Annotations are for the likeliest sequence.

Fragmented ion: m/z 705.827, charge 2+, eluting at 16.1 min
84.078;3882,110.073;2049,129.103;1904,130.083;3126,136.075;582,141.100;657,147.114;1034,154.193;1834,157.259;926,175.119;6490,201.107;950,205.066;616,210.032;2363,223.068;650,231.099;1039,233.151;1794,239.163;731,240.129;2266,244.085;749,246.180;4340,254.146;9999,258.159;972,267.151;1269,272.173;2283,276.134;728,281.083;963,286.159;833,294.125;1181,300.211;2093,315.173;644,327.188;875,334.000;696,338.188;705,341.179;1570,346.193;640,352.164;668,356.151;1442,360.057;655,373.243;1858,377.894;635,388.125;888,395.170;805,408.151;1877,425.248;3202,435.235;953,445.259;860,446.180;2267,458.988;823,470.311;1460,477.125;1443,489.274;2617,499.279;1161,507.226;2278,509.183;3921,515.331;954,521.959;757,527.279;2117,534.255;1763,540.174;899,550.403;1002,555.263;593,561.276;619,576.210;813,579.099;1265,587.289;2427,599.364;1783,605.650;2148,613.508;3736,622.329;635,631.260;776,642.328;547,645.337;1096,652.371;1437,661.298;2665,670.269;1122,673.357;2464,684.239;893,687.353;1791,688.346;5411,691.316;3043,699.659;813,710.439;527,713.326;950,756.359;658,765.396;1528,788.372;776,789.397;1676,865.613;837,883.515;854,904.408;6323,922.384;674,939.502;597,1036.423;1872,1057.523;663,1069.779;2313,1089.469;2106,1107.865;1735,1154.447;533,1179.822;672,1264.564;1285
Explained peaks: 110.073 imm H, 129.103 y1-H2O, 136.075 imm Y, 147.114 y1, 246.180 y2, 408.151 b3, 489.274 y4, 507.226 b4, 789.397 y6, 904.408 y7, 922.384 b7, 1036.423 b8
Candidate: KQC[+47.9847]VDHYNEVK
Probability: 55%
Close rivals: something else (confidence 45%)
Observed mass: 1409.639 Da

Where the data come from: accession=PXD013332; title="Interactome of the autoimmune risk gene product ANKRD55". The analysed material came from Homo sapiens. Recorded for this sample: strain: HEK293; material: cells; genotype: overexpression of FLAG-ANKRD55 isoform 001; extract: total protein extract, FLAG immunoprecipitate; method: nanoLC-MS/MS, LTQ Orbitrap XL, DDA CID. Cleavage enzyme: trypsin. Fragmented by CID.